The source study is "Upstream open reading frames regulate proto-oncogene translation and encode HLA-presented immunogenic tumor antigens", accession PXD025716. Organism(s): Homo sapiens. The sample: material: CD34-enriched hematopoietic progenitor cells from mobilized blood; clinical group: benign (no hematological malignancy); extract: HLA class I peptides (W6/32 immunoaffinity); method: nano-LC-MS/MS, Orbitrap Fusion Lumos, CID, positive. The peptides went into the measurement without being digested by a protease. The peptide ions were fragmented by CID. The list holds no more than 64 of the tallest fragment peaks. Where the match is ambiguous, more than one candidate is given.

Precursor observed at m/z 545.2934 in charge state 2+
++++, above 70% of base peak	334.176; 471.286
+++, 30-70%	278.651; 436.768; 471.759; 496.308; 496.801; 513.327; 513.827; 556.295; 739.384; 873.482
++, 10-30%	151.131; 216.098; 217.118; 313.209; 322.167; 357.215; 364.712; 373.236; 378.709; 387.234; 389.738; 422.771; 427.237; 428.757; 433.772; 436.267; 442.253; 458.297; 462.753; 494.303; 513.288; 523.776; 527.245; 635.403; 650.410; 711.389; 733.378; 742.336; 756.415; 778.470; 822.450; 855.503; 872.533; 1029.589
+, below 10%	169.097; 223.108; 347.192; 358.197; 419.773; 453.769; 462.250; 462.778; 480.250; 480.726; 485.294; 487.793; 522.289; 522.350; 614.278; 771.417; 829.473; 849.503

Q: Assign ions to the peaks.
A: b4^2+ 278.651, b2 313.209, b5^2+ 322.167, y3 334.176, b6^2+ 378.709, b7^2+ 427.237, b8^2+ 462.753, b4 556.295, b6-NH3 739.384, b6 756.415

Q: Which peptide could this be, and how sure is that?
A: RRQDSIPAF
ID confidence: 99%